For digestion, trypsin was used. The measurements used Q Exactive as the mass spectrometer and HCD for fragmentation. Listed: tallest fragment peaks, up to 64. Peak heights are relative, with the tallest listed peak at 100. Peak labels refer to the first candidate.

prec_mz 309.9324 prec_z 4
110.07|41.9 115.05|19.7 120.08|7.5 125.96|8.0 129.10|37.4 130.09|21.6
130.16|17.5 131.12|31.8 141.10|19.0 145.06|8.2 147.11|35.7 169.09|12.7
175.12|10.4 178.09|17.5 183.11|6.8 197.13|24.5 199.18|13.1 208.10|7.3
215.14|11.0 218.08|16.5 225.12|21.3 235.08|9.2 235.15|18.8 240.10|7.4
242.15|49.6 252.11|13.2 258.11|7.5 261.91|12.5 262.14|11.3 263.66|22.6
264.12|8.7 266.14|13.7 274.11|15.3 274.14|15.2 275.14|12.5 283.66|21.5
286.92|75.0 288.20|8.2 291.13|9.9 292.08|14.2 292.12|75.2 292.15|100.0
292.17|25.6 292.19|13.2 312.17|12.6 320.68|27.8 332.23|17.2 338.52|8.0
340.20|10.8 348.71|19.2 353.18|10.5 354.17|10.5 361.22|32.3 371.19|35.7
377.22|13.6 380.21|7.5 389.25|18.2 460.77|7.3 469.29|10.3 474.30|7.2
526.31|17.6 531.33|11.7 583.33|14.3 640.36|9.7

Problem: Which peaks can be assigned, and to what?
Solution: 147.11 is y1, 389.25 is y2, 526.31 is y3, 263.66 is y3^2, 640.36 is y4, 320.68 is y4^2, 377.22 is y5^2, 242.15 is b2, 371.19 is b3, 129.10 is y1-18, 130.09 is y1-17, 312.17 is y4-17^2, 225.12 is b2-17, 353.18 is b3-18, 354.17 is b3-17, 110.07 is immonium H

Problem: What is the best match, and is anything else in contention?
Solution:
#1 LQELINHK(+114.04)K - 0.99

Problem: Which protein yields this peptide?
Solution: Centrosomal protein of 70 kDa (CEP70, Q8NHQ1), residues 316 to 324.

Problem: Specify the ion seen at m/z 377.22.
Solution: m/z 377.22 is assigned as y5^2, that is, the last 5 residues (INHKK), charge 2+.

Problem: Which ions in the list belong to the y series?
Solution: y1, y2, y3, y4 and y5.

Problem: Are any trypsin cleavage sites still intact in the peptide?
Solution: Zero.